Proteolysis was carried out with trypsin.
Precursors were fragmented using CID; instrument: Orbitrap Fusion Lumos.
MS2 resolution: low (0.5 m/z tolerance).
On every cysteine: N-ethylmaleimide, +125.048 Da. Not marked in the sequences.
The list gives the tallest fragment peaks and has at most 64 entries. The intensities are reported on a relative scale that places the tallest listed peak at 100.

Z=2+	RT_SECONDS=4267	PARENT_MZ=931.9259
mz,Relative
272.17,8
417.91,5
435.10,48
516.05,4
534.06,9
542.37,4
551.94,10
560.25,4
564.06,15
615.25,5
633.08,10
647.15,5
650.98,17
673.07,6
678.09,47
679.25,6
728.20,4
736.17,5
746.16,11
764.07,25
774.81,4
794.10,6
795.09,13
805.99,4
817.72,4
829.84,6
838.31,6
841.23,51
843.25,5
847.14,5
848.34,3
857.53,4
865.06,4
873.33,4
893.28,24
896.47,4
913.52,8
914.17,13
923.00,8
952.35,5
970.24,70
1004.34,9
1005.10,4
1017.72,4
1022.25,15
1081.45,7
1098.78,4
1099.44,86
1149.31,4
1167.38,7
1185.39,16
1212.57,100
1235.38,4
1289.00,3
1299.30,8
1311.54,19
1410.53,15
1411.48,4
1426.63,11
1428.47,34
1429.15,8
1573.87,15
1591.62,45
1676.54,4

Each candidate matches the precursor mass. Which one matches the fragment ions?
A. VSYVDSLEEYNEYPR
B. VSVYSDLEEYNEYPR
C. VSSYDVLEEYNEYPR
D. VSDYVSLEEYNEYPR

VSSYDVLEEYNEYPR (C).

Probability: 99%
Peaks accounted for: y9 1212.57; y8 1099.44; y7 970.24; y6 841.23; y3 435.10; y5 678.09; b13 1591.62; b12 1428.47; b7 764.07; b8 893.28; y10 1311.54; b6 650.98; b10 1185.39; y4 564.06; b9 1022.25; b12-H2O 1410.53; y12^2 795.09; b7-H2O 746.16; y11 1426.63; b6-H2O 633.08; b5 551.94; b9-H2O 1004.34; b5-H2O 534.06; precursor-H2O^2 923.00; y2 272.17; b11 1299.30; b10-H2O 1167.38; y8-H2O 1081.45; y5+i 679.25; y7-H2O 952.35; a7 736.17; y13 1676.54